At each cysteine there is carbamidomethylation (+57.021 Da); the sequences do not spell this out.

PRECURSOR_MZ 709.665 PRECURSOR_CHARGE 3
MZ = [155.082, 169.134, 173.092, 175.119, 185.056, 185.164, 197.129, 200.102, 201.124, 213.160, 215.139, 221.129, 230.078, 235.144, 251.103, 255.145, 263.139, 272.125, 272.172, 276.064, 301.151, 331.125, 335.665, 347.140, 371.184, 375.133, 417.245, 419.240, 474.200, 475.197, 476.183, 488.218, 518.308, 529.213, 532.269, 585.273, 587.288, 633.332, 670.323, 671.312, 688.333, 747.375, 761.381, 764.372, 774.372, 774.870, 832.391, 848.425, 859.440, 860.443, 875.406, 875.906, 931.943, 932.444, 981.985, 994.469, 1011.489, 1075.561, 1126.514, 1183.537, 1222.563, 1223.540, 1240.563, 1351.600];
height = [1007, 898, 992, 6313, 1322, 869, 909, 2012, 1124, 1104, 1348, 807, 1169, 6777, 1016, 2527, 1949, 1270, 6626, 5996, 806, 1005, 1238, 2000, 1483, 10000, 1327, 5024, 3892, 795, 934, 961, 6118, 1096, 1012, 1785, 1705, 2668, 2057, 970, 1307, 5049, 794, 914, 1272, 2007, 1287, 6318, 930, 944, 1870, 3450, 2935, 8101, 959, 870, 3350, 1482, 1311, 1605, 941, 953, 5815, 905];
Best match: CDVVLTAQGGDYTNDVFPR
Reliability: very high
Lower-ranked matches: n/a
Cleavages seen: 16 of 18
Organism: Cupriavidus metallidurans
Observed mass: 2125.973 Da
Order not shown by the fragments: C1-D2, A7-Q8
Interpreted peaks: y1 at 175.119, y2 at 272.172, y3 at 419.240, y4 at 518.308, y5 at 633.332, y6 at 747.375, y7 at 848.425, y8 at 1011.489, y9 at 1126.514, y10 at 1183.537, y11 at 1240.563, b2 at 276.064, b3 at 375.133, b4 at 474.200, b5 at 587.288, b6 at 688.333, y2-NH3 at 255.145, y8-NH3 at 994.469, y11-NH3 at 1223.540, y12-NH3 at 1351.600, b6-H2O at 670.323, a3 at 347.140, TA-H2O internal at 155.082, TA internal at 173.092, VL-CO internal at 185.164, LT-H2O internal at 197.129, AQ internal at 200.102, VL internal at 213.160, LT internal at 215.139, ND internal at 230.078, TAQ internal at 301.151, TND internal at 331.125

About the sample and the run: Taxon: Cupriavidus metallidurans CH34. Experimental condition: medium: Tris-buffered mineral salt medium with sodium gluconate. The sample was digested using trypsin. Measured on Orbitrap Exploris 480 (HCD).